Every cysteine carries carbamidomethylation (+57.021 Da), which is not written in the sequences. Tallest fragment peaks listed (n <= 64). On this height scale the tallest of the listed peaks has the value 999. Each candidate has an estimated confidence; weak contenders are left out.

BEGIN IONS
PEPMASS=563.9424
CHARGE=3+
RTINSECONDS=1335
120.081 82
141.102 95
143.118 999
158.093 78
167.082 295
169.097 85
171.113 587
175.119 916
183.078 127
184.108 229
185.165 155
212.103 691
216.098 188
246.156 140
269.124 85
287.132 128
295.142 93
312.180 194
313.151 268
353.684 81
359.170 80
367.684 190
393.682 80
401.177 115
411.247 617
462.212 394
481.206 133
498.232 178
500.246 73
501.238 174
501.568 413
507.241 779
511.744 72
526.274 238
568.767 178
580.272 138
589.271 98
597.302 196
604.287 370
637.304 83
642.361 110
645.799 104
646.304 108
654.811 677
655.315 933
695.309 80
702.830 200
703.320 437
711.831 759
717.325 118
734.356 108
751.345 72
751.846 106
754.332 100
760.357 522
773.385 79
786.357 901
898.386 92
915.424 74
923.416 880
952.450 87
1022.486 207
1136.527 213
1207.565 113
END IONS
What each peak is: 141.102 (int AP-28), 143.118 (a2), 158.093 (y1-17), 169.097 (int AP), 171.113 (b2), 175.119 (y1), 184.108 (int PN-28), 212.103 (int PN), 216.098 (int NT), 295.142 (int PNT-18), 312.180 (y2), 313.151 (int PNT), 393.682 (y6^2), 401.177 (int NTAN), 411.247 (y3), 462.212 (y7^2), 481.206 (int EDVH), 498.232 (int PNTAN), 507.241 (y13^3), 511.744 (y8^2), 526.274 (y4), 568.767 (y9^2), 597.302 (int PNTANV), 604.287 (y10^2), 637.304 (y5-18), 645.799 (y11-18^2), 646.304 (y11-18^2 13C), 654.811 (y11^2), 655.315 (y5), 702.830 (y12-18^2), 703.320 (y12-17^2), 711.831 (y12^2), 751.846 (y13-17^2), 760.357 (y13^2), 786.357 (y6), 923.416 (y7), 1022.486 (y8), 1136.527 (y9), 1207.565 (y10)
Candidate: VAPNTANVHMEDVHR
Confidence: 99%
Modified residues: none | Monoisotopic mass: 1688.8053 Da | Error: +0.0 ppm | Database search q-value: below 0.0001 | Organism: Paracoccus denitrificans | Neutral mass: 1688.805 Da

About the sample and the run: This one is from Paracoccus denitrificans PD1222. Sample conditions: strain: PD1222; material: cells; time: mid-exponential phase; extract: SDS lysate, tryptic peptides (SP3). Proteolysis: trypsin. Instrument = Q Exactive.